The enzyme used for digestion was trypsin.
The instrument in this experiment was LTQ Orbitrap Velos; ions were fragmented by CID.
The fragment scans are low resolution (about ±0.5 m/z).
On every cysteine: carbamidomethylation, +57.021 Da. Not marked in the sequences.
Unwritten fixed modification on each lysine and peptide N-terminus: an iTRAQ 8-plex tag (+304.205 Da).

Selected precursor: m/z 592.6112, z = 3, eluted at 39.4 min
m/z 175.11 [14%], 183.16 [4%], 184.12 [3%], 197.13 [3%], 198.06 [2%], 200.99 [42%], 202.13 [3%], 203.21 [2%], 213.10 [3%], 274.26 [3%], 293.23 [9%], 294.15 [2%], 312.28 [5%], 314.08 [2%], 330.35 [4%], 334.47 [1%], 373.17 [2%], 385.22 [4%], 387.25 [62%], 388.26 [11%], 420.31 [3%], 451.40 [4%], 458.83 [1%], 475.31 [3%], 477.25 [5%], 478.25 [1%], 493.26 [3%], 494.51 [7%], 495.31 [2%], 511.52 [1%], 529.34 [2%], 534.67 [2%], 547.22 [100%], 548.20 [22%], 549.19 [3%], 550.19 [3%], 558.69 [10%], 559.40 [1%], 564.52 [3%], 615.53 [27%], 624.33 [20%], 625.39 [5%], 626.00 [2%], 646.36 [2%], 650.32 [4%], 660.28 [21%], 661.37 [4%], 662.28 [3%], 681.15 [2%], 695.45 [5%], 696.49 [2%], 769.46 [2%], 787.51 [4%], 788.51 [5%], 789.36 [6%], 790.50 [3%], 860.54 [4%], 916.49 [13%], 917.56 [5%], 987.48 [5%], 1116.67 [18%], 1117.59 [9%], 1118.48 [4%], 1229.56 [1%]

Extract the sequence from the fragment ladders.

The precursor, m/z 592.6112 with charge state 3+, has neutral mass 1774.812 Da.

Reading from the C-terminal end, the y series starts at water plus a proton (19.018):
y1 175.11: +156.09 = R
y3 387.25: +212.14 = a gap consistent with D + P, or L/I + V
y4 547.22: +159.97 = C(+57.02)
y5 660.28: +113.06 = L/I
y6 789.36: +129.08 = E
y7 860.54: +71.18 = A
The whole peptide (MH+) lies 915.28 above the last y ion, matching an unassigned stretch

b series (read from the N-terminus; start 1.007, a proton):
b1 420.31: +419.30 = D with the terminal +304.21
b2 477.25: +56.94 = G
b3 624.33: +147.08 = F
b4 787.51: +163.18 = Y
b5 916.49: +128.98 = E
b6 987.48: +70.99 = A
b7 1116.67: +129.19 = E
b8 1229.56: +112.89 = L/I

Combined: DGFYEAELC(212.14 Da)R. These steps give only the mass of each gap. L is written for L/I.

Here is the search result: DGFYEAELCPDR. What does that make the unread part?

212.14: PD, 212.080 by calculation
Total: 1774.814 Da calculated, 1774.812 Da from the precursor.

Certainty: 99%
Fragment matches:
ion	m/z
y4	547.22
y3	387.25
b8^2	615.53
y4+i	548.20
y5	660.28
b3	624.33
b7	1116.67
y1	175.11
b5	916.49
y3+i	388.26
b7^2	558.69
b7+i	1117.59
y6	789.36
b2	477.25
b9^2	695.45
b5+i	917.56
b6	987.48
b3+i	625.39
b4	787.51
y7	860.54
y5+i	661.37
y10^2	650.32
y4^2	274.26
b1	420.31
y6+i	790.50
b2+i	478.25
b8	1229.56